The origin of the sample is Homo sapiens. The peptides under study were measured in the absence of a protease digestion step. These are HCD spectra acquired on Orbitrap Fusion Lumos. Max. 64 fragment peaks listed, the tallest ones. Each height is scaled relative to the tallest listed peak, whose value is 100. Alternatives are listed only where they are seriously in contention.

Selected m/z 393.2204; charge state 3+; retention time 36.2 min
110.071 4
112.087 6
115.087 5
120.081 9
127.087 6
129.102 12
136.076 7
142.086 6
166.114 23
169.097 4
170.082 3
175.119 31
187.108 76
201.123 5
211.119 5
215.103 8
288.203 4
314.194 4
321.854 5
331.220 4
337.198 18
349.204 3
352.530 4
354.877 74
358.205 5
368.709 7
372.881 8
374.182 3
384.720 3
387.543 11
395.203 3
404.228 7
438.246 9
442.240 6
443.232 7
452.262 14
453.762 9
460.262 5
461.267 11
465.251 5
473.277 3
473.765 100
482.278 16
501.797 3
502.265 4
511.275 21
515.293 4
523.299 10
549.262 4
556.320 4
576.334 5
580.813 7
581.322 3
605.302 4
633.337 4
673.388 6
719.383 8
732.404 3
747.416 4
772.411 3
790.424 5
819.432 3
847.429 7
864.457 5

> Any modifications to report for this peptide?
No modifications to list.

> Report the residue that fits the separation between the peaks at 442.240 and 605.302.
The match is tyrosine (Y): gap 163.062, residue mass 163.063.

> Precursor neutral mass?
Using (m/z − 1.00728) × 3, the mass is 1176.639 Da.

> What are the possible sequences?
DVARYIERR
Posterior probability: 99%
Other possibilities: none

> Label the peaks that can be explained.
473.765 [y7-NH3²⁺], 187.108 [a2], 354.877 [y8³⁺], 175.119 [y1], 166.114 [y2²⁺], 482.278 [y7²⁺], 387.543 [p-NH3³⁺], 523.299 [y8-NH3²⁺], 438.246 [y6-NH3²⁺], 719.383 [y5-NH3], 215.103 [b2], 443.232 [y3-NH3], 368.709 [y5²⁺], 847.429 [b7], 136.076 [Y immonium], 112.087 [R-NH3 immonium], 442.240 [b4], 460.262 [y3], 321.854 [y7³⁺], 331.220 [y2], 605.302 [b5], 314.194 [y2-NH3], 502.265 [b8²⁺], 556.320 [y4-NH3], 473.277 [y7-H2O²⁺], 819.432 [a7]